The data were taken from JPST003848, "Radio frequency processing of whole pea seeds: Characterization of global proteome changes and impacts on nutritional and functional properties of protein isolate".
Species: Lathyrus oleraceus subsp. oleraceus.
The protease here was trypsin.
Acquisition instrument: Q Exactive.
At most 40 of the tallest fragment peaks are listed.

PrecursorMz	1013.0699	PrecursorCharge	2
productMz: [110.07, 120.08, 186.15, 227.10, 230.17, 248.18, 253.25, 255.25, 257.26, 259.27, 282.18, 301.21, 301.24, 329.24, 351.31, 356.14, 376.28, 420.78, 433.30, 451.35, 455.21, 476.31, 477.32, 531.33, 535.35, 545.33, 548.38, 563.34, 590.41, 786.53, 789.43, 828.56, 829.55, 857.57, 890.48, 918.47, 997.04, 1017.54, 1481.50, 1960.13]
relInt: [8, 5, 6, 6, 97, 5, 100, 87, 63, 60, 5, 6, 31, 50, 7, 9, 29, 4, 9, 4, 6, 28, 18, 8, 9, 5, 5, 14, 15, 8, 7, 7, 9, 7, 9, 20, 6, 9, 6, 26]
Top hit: [TMT6plex]-VFSPEEVSAM[Oxidation]ILTK[TMT6plex]
Estimated confidence: 99%
PTMs: a TMT 6/10/11-plex tag on the N-terminus, oxidation on M10 and a TMT 6/10/11-plex tag on K14
Theoretical neutral mass: 2024.1270 Da
Precursor error: -0.8 ppm
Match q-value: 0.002
Protein: Luminal-binding protein 4 (KIW84_070671, A0A9D4ZUR5)
Location: 159-172
Organism: Pisum sativum
Residues the ladder does not order: P4-E5, S8-I11
Annotated peaks: 120.08 [immonium F], 230.17 [tag ion], 301.24 [a_1], 329.24 [b_1], 356.14 [internal PEE], 376.28 [y_1], 455.21 [internal PEEV], 476.31 [b_2], 477.32 [y_2], 535.35 [a_3], 545.33 [b_3-18], 563.34 [b_3], 590.41 [y_3], 786.53 [y_5-64], 789.43 [b_5], 857.57 [y_6-64], 890.48 [a_6], 918.47 [b_6], 1017.54 [b_7]